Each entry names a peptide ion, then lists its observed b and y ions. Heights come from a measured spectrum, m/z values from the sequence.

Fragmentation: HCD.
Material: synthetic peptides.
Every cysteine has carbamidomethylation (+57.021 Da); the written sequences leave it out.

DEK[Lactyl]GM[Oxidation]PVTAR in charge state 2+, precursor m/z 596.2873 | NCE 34
175.119	19	y1
245.077	8	b2
246.156	7	y2
272.166	1	y5²⁺
345.684	1	y6²⁺
347.204	19	y3
445.193	19	b3
446.272	4	y4
474.253	8	y8²⁺
502.214	11	b4
543.325	100	y5
649.250	2	b5
690.360	12	y6
747.382	53	y7
947.498	11	y8

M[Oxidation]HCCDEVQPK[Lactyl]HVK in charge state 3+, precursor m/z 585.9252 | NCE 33
147.113	11	y1
246.181	5	y2
285.102	13	b2
340.708	18	y5²⁺
383.240	21	y3
576.306	3	y9²⁺
583.356	8	y4
680.409	100	y5
808.468	6	y6
907.536	5	y7
1036.579	2	y8
1151.605	1	y9

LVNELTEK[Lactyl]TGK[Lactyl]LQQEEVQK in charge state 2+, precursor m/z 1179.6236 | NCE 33
213.160	50	b2
275.171	61	y2
327.203	100	b3
374.240	52	y3
456.245	99	b4
760.384	71	y6
888.442	81	y7
1001.526	60	y8
1258.664	51	y10
1359.711	54	y11

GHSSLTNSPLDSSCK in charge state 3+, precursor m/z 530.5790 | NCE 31
147.113	100	y1
195.088	46	b2
282.120	5	b3
307.143	27	y2
349.167	5	b7²⁺
355.163	8	y6²⁺
369.152	9	b4
392.683	6	b8²⁺
394.175	8	y3
403.689	69	y7²⁺
441.209	4	b9²⁺
447.205	7	y8²⁺
481.208	26	y4
482.236	32	b5
583.283	27	b6
596.234	70	y5
697.326	28	b7
698.325	5	y13²⁺
709.319	69	y6
784.358	6	b8
806.371	69	y7
893.403	15	y8
1196.554	4	b12

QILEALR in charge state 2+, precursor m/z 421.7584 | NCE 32
175.119	33	y1
242.150	6	b2
288.203	15	y2
301.187	4	y5²⁺
359.240	49	y3
484.277	2	b4
488.283	75	y4
601.367	100	y5
714.451	8	y6